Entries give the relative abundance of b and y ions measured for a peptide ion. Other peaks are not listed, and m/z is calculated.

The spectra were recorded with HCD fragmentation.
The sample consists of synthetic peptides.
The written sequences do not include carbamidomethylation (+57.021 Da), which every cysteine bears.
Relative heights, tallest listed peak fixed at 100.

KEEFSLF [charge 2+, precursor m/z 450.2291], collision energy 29
166.086 100 y1
258.145 4 b2
279.170 14 y2
311.148 2 b5^2
387.187 4 b3
534.256 5 b4
621.288 24 b5
734.372 42 b6

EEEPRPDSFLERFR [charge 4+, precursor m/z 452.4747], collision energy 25
360.711 2 y5^2
389.537 3 y9^3
434.245 2 y6^2
441.570 9 y10^3
473.921 100 y11^3
477.761 7 y7^2
516.935 22 y12^3
535.275 2 y8^2
559.950 5 y13^3
583.801 9 y9^2

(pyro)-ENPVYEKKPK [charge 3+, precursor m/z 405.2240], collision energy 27
226.082 25 b2
244.166 10 y2
250.681 2 y4^2
315.203 1 y5^2
323.135 5 b3
372.261 4 y3
396.734 30 y6^2
422.203 2 b4
446.269 14 y7^2
494.795 100 y8^2
500.355 5 y4
629.398 5 y5
792.461 18 y6
891.530 3 y7

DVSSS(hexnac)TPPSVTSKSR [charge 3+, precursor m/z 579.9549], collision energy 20
215.103 47 b2
302.135 12 b3
479.769 32 y9^2
530.293 16 y10^2
675.349 3 y11^2
718.865 11 y12^2
762.381 100 y13^2
958.532 38 y9

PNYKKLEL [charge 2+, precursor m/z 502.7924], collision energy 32
132.102 38 y1
212.103 100 b2
261.145 12 y2
316.182 11 b5^2
372.724 13 b6^2
375.166 28 b3
397.245 5 y6^2
437.245 53 b7^2
454.266 33 y7^2
502.324 91 y4
630.419 34 y5
744.440 17 b6
793.482 53 y6
873.483 12 b7
907.525 45 y7

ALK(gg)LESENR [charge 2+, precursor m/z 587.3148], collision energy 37
175.119 9 y1
185.128 5 b2
289.162 21 y2
418.204 4 y3
427.266 33 b3
495.254 8 y7^2
505.237 38 y4
540.350 3 b4
551.796 2 y8^2
634.279 66 y5
747.363 100 y6
989.501 30 y7

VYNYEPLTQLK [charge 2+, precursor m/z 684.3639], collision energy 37
147.113 16 y1
260.197 11 y2
263.139 32 b2
350.224 4 y6^2
377.182 20 b3
388.255 12 y3
489.303 31 y4
602.387 7 y5
699.440 100 y6
828.483 10 y7
991.546 14 y8
1105.589 17 y9
1268.652 4 y10

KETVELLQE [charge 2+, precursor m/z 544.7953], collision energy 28
148.060 33 y1
258.145 9 b2
276.119 32 y2
350.697 2 b6^2
359.193 4 b3
389.203 4 y3
407.239 7 b7^2
458.261 8 b4
502.287 2 y4
587.304 26 b5
631.330 1 y5
700.388 100 b6
813.472 70 b7
941.530 21 b8

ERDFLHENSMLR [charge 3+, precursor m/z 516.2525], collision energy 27
175.119 12 y1
399.698 75 b6^2
443.714 50 y7^2
464.220 50 b7^2
506.276 25 y4
521.241 25 b8^2
548.246 12 b4
620.318 75 y5
661.330 100 b5
749.361 88 y6

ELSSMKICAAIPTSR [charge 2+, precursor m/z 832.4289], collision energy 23
175.119 8 y1
243.134 5 b2
460.251 100 y4
548.238 7 b5
558.813 9 y10^2
573.336 13 y5
624.334 7 y11^2
644.373 13 y6
667.850 9 y12^2
676.333 8 b6
711.366 26 y13^2
715.410 13 y7
767.908 21 y14^2
789.417 52 b7
875.440 57 y8
949.448 7 b8
988.524 37 y9
1020.485 5 b9
1091.522 12 b10
1116.619 16 y10
1204.606 52 b11
1247.660 5 y11
1421.724 7 y13

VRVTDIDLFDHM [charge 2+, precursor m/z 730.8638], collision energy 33
150.058 3 y1
256.177 4 b2
287.117 57 y2
400.219 4 b7^2
402.144 19 y3
456.761 3 b8^2
549.213 9 y4
571.320 33 b5
656.338 33 b11^2
662.297 15 y5
684.404 5 b6
777.324 4 y6
799.431 56 b7
890.408 9 y7
912.515 21 b8
1005.435 3 y8
1059.583 19 b9
1106.482 3 y9
1174.610 100 b10
1205.551 5 y10

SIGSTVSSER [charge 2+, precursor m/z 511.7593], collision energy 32
175.119 8 y1
201.123 14 b2
258.145 5 b3
345.177 1 b4
391.194 2 y3
478.226 14 y4
577.294 8 y5
678.342 12 y6
765.374 9 y7
822.395 100 y8

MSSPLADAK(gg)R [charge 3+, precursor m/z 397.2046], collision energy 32
175.119 18 y1
219.080 7 b2
306.112 5 b3
403.165 9 b4
417.257 15 y2
442.751 22 y7^2
488.294 48 y3
516.249 5 b5
603.321 71 y4
674.358 100 y5
787.442 41 y6
884.495 11 y7